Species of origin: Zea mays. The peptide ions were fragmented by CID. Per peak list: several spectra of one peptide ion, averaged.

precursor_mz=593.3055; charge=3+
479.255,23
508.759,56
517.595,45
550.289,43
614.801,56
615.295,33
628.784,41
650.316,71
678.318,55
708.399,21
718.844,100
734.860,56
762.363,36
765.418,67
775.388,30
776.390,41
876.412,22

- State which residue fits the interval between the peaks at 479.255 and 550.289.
  The difference is 71.034, which corresponds to alanine (A), residue mass 71.037.

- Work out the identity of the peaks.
  y5 at 708.40, y6 at 765.42, y8 2+ at 508.76, y10 2+ at 614.80, y11 2+ at 650.32, y12 2+ at 718.84, y13 2+ at 775.39, b4 at 479.26, b5 at 550.29, b7 at 762.36, b8 at 876.41, b11 2+ at 628.78, b12 2+ at 678.32, b13 2+ at 734.86, y10 2+ 13C at 615.30

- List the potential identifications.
  VELHAPDNHGWVLYK (99%)

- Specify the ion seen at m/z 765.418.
  m/z 765.418 is y6: the last 6 residues (GWVLYK), charge 1+.

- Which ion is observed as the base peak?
  The peak at m/z 718.844 is y12 2+: the last 12 residues (HAPDNHGWVLYK), charge 2+.